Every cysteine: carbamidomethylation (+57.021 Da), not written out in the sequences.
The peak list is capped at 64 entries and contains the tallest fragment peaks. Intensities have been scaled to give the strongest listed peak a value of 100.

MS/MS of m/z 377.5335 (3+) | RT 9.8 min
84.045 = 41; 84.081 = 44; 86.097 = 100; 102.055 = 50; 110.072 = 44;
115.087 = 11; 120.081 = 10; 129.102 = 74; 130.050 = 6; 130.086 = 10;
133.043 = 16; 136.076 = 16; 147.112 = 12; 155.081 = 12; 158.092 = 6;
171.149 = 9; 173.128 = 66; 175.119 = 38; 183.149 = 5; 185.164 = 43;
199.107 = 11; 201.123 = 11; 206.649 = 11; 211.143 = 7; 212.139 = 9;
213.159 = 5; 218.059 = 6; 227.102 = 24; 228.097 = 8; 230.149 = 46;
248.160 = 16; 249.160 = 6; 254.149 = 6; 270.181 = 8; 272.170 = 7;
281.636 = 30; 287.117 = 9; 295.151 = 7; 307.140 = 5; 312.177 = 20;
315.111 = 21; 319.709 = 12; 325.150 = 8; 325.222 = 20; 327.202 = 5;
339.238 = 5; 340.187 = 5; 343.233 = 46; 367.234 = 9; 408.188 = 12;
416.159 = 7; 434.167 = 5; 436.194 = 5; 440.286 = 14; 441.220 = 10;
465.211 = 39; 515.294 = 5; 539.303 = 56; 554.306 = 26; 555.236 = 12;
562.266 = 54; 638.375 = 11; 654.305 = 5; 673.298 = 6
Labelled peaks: 84.05 = immonium E-H2O | 84.08 = immonium K-NH3 | 86.10 = immonium L/I | 102.06 = immonium E | 129.10 = y1-H2O | 130.09 = y1-NH3 | 133.04 = immonium C(cam) | 147.11 = y1 | 212.14 = b2-H2O | 230.15 = b2 | 248.16 = y2 | 281.64 = y5++ | 315.11 = internal PGC | 325.22 = b3-H2O | 339.24 = internal KIP | 340.19 = internal IPE | 343.23 = b3 | 408.19 = y3 | 416.16 = internal PGCT | 440.29 = b4 | 465.21 = y4 | 562.27 = y5 | 673.30 = y6-H2O
Ranked matches:
  TKIPEPGCTK: 99%
PTMs: only the fixed ones
Intensity explained: 54%
Bonds covered: 8 of 9
Protein: Small proline-rich protein 3 (SPRR3, Q9UBC9)
Organism: Homo sapiens
Neutral mass: 1129.579 Da

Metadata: Organism(s): Homo sapiens. Protease for the digest: trypsin. MS instrument: Q Exactive | fragmentation: HCD.